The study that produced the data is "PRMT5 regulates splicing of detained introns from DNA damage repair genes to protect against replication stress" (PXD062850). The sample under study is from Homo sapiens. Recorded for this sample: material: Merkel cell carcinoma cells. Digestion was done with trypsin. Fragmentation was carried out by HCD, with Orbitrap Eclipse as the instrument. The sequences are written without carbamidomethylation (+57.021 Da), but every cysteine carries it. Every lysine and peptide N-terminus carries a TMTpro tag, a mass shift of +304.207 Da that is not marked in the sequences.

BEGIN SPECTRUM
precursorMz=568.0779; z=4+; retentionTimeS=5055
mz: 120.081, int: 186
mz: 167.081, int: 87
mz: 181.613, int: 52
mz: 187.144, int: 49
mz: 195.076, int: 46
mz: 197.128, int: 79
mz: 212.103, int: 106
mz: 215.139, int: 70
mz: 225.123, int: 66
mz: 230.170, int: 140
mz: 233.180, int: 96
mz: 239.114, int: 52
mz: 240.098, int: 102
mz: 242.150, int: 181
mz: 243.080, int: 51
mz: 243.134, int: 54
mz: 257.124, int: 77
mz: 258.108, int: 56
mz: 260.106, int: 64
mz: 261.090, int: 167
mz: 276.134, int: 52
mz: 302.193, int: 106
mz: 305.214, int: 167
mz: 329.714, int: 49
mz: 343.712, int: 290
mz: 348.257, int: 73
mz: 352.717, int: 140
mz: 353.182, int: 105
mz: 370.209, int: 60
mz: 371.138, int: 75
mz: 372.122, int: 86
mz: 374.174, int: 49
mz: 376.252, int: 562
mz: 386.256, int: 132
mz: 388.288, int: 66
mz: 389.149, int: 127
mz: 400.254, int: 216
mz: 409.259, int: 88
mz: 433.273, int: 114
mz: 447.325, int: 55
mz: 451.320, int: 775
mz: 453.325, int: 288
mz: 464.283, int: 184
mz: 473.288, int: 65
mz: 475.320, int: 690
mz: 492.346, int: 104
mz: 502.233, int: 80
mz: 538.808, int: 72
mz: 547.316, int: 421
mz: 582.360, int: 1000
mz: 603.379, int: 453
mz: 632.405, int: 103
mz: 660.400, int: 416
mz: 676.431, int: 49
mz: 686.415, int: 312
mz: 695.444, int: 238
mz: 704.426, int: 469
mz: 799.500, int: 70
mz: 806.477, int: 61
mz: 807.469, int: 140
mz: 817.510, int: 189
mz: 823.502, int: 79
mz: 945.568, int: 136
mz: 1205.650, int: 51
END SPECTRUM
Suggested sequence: AVQTLQMELQQIMK (almost certain, 99%)
PTMs: only the fixed ones | Molecular formula: C87[13C]14H175N21[15N]4O28S2 | Calculated mass: 2268.2831 Da | Share of listed intensity explained: 62% | Taxon: Homo sapiens | Precursor neutral mass: 2268.282 Da | Stretches of unproven order: M7-E8, L9-Q10
Peak identities:
451.320: y1
582.360: y2
695.444: y3
823.502: y4
376.252: b1
475.320: b2
603.379: b3
704.426: b4
817.510: b5
945.568: b6
1205.650: b8
806.477: y4-NH3
686.415: b4-H2O
799.500: b5-H2O
348.257: a1
447.325: a2
676.431: a4
187.144: internal TL-CO
197.128: internal TL-H2O
215.139: internal TL
225.123: internal EL-H2O
242.150: internal LQ
243.080: internal ME-H2O
243.134: internal EL
257.124: internal QQ
260.106: internal QM
261.090: internal ME
370.209: internal LQQ
371.138: internal QME-H2O
374.174: internal MEL
389.149: internal QME
502.233: internal LQME
305.214: whole tag